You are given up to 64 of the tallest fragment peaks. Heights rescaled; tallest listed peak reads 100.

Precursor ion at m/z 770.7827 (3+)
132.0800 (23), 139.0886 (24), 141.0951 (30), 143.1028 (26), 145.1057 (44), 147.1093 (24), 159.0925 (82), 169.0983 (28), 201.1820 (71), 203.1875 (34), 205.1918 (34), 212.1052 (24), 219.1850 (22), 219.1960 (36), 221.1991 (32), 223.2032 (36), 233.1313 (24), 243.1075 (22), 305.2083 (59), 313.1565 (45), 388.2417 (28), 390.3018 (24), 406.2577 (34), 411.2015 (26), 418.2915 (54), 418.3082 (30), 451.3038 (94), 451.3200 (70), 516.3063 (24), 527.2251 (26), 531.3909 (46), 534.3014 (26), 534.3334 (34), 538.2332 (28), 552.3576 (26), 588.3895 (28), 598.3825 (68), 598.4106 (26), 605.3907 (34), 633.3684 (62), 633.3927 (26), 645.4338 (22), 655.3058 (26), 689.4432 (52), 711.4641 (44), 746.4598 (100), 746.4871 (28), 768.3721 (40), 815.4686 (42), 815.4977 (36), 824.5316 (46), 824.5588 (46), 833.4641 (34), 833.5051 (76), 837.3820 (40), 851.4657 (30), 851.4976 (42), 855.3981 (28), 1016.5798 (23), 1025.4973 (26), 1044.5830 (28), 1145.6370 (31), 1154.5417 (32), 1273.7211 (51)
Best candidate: [iTRAQ8plex]-TQVLSPNTQNVLIFK[iTRAQ8plex]
Probability: 99%
Modified residues: an iTRAQ 8-plex tag on the N-terminus and an iTRAQ 8-plex tag on K15
Molecular formula: C91[13C]14H176N26[15N]2O29
Explained intensity: 30%
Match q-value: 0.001
Protein: Galactokinase 2 (GALK2, A0ABI7YA10)
Fragment matches: intact tag = 305.2083, b1 = 406.2577, y1 = 451.3200, b2-H2O = 516.3063, y2 = 598.3825, a3 = 605.3907, b3 = 633.3927, y3 = 711.4641, b4 = 746.4598, b5-H2O = 815.4977, y4 = 824.5588, b5 = 833.5051, b7 = 1044.5830, b8 = 1145.6370, b9 = 1273.7211

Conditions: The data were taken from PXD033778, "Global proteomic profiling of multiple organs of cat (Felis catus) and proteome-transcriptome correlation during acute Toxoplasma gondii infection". The specimen is from Felis catus. Enzyme: trypsin. Acquisition was done on TripleTOF 5600.